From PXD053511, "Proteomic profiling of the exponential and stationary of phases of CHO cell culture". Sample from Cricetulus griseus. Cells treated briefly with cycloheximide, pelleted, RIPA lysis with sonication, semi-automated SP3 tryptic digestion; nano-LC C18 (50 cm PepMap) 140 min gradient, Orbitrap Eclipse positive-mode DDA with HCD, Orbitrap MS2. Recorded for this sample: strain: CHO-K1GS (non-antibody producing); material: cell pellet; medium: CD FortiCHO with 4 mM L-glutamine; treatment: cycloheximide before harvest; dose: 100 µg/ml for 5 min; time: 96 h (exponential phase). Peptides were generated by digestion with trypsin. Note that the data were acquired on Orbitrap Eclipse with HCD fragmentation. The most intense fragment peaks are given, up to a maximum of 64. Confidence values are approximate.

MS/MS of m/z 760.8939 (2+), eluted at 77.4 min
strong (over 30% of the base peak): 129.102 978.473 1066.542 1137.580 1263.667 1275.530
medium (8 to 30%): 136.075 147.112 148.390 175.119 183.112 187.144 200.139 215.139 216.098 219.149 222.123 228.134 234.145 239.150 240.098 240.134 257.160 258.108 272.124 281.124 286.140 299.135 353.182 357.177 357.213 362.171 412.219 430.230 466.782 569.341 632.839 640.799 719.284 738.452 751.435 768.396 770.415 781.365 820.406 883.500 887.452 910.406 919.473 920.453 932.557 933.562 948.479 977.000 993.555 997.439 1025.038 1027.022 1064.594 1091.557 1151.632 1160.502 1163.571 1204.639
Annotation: 147.112 (y1 +K), 978.473 (y8), 1091.557 (y9 +L), 1204.639 (y10 +L), 216.098 (b2 +NT), 430.230 (b4 +TL), 129.102 (y1-H2O), 299.135 (b3-H2O), 412.219 (b4-H2O)
Top candidate: NTTLLPEC[+57.0215]FNALK [0.90]
Elemental formula: C67H109N17O21S
Theoretical neutral mass: 1519.7705 Da
Bonds covered: 5 of 12
Observed mass: 1519.773 Da
Order not shown by the fragments: N1-T2, P6-L12
Apparently also in the isolation window: VFDYSEYWEGAR/2 at m/z 761.34, with 175.119 (y1), 362.171 (b3), 781.365 (y6), 910.406 (y7), 997.439 (y8), 1160.502 (y9), 1275.530 (y10)